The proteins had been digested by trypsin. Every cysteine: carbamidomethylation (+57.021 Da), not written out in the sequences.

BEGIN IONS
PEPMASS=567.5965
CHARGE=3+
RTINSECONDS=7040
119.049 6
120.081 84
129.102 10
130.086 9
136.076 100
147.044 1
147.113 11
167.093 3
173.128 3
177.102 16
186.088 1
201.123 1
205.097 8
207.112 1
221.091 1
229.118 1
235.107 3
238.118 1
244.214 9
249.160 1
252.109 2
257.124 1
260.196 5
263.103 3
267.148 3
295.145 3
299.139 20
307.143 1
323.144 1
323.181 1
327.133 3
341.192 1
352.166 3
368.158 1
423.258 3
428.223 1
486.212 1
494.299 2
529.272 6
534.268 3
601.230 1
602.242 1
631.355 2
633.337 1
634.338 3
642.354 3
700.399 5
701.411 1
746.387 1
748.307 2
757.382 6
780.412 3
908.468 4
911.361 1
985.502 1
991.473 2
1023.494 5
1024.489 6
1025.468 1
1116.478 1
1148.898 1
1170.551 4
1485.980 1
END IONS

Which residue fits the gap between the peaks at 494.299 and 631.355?
The residue matching the gap of 137.056 is histidine (H), residue mass 137.059.

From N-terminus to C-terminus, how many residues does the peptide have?
It has 13 residues.

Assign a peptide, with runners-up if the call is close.
#1 YYGFFDYNHAYIK, probability 0.99

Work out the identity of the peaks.
120.081  imm F
129.102  y1-H2O
130.086  y1-NH3
136.076  imm Y
147.113  y1
177.102  internal GF-CO
205.097  internal GF
207.112  internal AY-CO
221.091  internal YG
235.107  internal AY
252.109  internal NH
260.196  y2
263.103  internal FD
267.148  internal FF-CO
295.145  internal FF
299.139  a2
323.144  internal NHA
327.133  b2
352.166  internal GFF
368.158  internal YGF
423.258  y3
486.212  internal YNHA
494.299  y4
631.355  y5
908.468  y7
1023.494  y8
1024.489  y8 13C
1170.551  y9

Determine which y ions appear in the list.
y1, y2, y3, y4, y5, y7, y8 and y9.

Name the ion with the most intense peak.
The peak at m/z 136.076 comes from imm Y, that is, the immonium ion of tyrosine.